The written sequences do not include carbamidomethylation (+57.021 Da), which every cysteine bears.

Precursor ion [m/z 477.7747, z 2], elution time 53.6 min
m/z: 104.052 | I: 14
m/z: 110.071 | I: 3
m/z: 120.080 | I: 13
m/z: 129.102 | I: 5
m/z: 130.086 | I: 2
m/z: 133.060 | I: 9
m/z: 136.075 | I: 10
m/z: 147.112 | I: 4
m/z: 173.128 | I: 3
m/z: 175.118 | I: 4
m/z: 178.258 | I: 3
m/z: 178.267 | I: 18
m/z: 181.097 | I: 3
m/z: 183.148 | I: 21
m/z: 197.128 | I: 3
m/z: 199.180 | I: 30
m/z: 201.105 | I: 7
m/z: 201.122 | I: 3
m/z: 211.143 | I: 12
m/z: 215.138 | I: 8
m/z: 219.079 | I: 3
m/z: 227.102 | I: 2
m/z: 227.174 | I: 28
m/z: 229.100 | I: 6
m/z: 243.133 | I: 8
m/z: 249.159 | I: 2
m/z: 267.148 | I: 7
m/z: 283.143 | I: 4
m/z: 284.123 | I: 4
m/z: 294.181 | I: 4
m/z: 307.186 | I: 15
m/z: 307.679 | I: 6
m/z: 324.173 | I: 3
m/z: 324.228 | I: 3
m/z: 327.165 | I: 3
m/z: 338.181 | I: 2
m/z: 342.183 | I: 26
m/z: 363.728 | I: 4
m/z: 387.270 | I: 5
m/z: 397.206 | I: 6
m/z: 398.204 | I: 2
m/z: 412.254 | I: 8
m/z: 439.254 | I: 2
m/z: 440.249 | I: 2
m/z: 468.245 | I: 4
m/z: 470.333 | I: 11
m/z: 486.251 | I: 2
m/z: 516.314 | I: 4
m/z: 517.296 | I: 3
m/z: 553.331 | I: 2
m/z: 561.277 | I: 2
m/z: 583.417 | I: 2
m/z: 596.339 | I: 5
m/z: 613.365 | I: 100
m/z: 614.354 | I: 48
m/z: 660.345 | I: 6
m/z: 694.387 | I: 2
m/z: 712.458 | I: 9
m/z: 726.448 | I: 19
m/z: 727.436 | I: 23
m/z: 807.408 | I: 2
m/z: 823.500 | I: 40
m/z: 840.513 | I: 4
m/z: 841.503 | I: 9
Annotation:
- 175.118: y1 +R
- 387.270: y3 +LV
- 516.314: y4 +E
- 613.365: y5 +P
- 307.186: y5 2+
- 726.448: y6 +L
- 363.728: y6 2+
- 823.500: y7 +P
- 412.254: y7 2+
- 229.100: b2 +MP
- 342.183: b3 +L
- 596.339: y5-NH3
- 324.173: b3-H2O
- 201.105: a2
- 183.148: internal-PL-CO
- 211.143: internal-PL
- 215.138: internal-EL-CO
- 227.102: internal-PE
- 243.133: internal-EL
- 439.254: internal-PELV
- 104.052: imm. M
Rank 1: MPLPELVR (confidence 0.99)
Calculated mass: 953.5368 Da
Precursor error: -2.1 ppm
Backbone bonds with an ion: 6 of 7

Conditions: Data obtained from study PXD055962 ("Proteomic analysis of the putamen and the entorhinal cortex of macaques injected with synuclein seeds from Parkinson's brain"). Experimental condition: organism: Papio (baboon). For digestion, trypsin was used. The measurements used Orbitrap Fusion Lumos as the mass spectrometer and HCD for fragmentation.